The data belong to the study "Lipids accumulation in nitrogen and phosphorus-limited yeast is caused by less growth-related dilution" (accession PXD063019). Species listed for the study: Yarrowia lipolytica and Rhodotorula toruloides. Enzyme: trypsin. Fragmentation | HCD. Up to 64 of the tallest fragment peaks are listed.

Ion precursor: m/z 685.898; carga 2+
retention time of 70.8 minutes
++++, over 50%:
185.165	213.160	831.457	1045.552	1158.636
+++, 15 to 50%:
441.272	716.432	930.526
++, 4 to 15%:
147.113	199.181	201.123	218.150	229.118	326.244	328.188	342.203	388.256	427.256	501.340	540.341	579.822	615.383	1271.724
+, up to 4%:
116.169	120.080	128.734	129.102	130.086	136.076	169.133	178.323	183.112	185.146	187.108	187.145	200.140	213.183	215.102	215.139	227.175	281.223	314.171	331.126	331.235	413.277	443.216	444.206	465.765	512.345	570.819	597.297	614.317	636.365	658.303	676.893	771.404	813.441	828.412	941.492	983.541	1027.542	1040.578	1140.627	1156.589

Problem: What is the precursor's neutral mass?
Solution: 1369.781 Da, which is the difference m/z − 1.00728 multiplied by 2.

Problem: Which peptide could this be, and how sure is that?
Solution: VLLDVDTNIGIAK 0.99

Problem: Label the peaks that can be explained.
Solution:
* 1158.636 = y11
* 1045.552 = y10
* 185.165 = a2
* 213.160 = b2
* 831.457 = y8
* 930.526 = y9
* 716.432 = y7
* 441.272 = b4
* 388.256 = y4
* 218.150 = y2
* 229.118 = internal LD
* 579.822 = y11++
* 326.244 = b3
* 342.203 = internal LLD
* 199.181 = internal LL-CO
* 1271.724 = y12
* 501.340 = y5
* 147.113 = y1
* 201.123 = y2-NH3
* 328.188 = internal LDV
* 615.383 = y6
* 540.341 = b5
* 512.345 = a5
* 570.819 = y11-H2O++
* 227.175 = internal LL
* 636.365 = y12++
* 129.102 = y1-H2O
* 331.235 = y3
* 1140.627 = y11-H2O
* 1027.542 = y10-H2O
* 983.541 = b9
* 813.441 = y8-H2O
* 443.216 = internal LDVD
* 215.102 = internal DV
* 187.108 = internal DV-CO
* 676.893 = precursor-H2O++
* 413.277 = a4
* 130.086 = y1-NH3
* 200.140 = y2-H2O
* 465.765 = y9++
* 331.126 = internal DTN
* 444.206 = internal DTNI